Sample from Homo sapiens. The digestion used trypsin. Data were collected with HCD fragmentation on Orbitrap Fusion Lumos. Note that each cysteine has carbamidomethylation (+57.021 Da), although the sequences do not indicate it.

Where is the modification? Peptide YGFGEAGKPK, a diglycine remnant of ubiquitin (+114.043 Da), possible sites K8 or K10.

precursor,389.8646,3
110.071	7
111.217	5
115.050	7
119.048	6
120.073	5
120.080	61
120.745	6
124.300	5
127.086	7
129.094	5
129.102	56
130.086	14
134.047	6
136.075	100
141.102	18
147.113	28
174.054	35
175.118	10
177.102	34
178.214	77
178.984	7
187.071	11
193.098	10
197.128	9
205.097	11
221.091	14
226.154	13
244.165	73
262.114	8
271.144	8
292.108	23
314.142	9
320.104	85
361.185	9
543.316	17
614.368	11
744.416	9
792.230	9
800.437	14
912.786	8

The assignment to K8 agrees with y1 at 147.113 and y2 at 244.165, while the assignment to K10 does not. The site is K8, and the peptide is written YGFGEAGK(gg)PK.

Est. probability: 99%
Interpreted peaks: Imm-Y = 136.075; y2 = 244.165; Imm-F = 120.080; y1-H2O = 129.102; int(GF-CO) = 177.102; y1 = 147.113; y4 = 543.316; b2 = 221.091; y7 = 800.437; y1-NH3 = 130.086; y2-H2O = 226.154; int(GE) = 187.071; int(GF) = 205.097; y5 = 614.368; a2 = 193.098